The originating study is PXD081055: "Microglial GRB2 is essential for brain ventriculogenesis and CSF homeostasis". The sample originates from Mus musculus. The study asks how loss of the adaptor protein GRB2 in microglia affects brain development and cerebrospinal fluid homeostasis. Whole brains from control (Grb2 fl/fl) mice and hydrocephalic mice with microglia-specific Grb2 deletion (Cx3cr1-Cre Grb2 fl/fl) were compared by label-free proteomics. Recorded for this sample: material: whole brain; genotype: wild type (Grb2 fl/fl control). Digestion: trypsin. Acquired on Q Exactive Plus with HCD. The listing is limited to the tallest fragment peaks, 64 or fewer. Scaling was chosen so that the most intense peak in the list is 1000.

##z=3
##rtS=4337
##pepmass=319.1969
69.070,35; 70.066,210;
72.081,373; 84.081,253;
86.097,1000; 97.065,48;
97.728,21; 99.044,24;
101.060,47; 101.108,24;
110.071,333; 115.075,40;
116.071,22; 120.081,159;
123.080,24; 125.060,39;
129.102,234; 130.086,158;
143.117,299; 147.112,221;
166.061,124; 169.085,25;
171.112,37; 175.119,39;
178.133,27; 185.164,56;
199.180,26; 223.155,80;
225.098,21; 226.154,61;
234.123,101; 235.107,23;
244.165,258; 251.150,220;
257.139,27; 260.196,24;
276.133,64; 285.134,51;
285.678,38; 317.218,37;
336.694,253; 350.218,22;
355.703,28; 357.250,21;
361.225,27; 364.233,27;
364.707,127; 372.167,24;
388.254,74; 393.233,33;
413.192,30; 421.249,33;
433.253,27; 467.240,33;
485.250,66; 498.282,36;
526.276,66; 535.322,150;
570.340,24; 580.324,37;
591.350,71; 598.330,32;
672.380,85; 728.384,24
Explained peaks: 147.112 = y1, 260.196 = y2, 317.218 = y3, 388.254 = y4, 535.322 = y5, 672.380 = y6, 336.694 = y6^2, 393.233 = y7^2, 171.112 = b2, 129.102 = y1-18, 130.086 = y1-17, 143.117 = a2, 223.155 = int IH-28, 251.150 = int IH, 257.139 = int HF-28, 276.133 = int FAG, 285.134 = int HF, 350.218 = int VIH, 413.192 = int HFAG, 72.081 = V immonium, 84.081 = K-17 immonium, 86.097 = L/I immonium, 101.108 = K immonium, 110.071 = H immonium, 120.081 = F immonium
First choice: AVIHFAGLK
How sure: 98%
Next best: none
Calculated monoisotopic mass: 954.5651 Da
Mass error: +4.0 ppm
Bonds covered: 7 of 8
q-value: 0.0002
From protein: UDP-glucose 4-epimerase (Gale, Q8R059)
Protein positions: 83-91
Organism: Mus musculus
Measured neutral mass: 954.569 Da